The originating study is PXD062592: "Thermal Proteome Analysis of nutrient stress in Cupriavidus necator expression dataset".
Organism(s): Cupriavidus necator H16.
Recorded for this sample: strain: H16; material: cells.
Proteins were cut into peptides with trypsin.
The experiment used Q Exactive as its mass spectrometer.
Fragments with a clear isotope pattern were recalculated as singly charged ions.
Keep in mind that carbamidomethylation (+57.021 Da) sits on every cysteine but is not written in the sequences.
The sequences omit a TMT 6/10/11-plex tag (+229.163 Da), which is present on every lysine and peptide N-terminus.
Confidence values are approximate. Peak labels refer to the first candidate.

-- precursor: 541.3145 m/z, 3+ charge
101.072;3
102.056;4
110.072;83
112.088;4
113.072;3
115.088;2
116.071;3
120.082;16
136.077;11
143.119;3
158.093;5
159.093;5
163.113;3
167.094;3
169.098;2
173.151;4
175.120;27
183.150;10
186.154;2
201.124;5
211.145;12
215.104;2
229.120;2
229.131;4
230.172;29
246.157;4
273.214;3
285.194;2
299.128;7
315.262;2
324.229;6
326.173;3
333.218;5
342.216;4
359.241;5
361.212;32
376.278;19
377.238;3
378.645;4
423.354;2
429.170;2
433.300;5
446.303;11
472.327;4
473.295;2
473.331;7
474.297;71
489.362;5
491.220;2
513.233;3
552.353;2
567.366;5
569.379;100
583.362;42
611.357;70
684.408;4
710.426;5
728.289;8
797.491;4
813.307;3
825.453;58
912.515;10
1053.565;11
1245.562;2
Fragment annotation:
mz,ion
175.120,y(1)+
246.157,y(2)+
359.241,y(3)+
472.327,y(4)+
569.379,y(5)+
285.194,y(5)++
684.408,y(6)+
797.491,y(7)+
912.515,y(8)+
361.212,b(1)+
474.297,b(2)+
611.357,b(3)+
710.426,b(4)+
825.453,b(5)+
1053.565,b(7)+
158.093,y(1)-NH3+
229.131,y(2)-NH3+
342.216,y(3)-NH3+
552.353,y(5)-NH3+
333.218,a(1)+
446.303,a(2)+
583.362,a(3)+
183.150,internal PL-CO
201.124,internal DI-CO
211.145,internal PL
215.104,internal VD
229.120,internal DI
324.229,internal PLL
326.173,internal IDP
110.072,immonium H
112.088,immonium R-NH3
230.172,tag ion
Peptide: MLHVDIDPLLAR
Estimated probability: 0.99
Mods: only the fixed ones
Error: -0.5 ppm
Explained intensity: 81%
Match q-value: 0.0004
From protein: DUF4115 domain-containing protein (H16_A2365, Q0K961)
Position in protein: 89-100
Organism: Cupriavidus necator
Precursor neutral mass: 1620.922 Da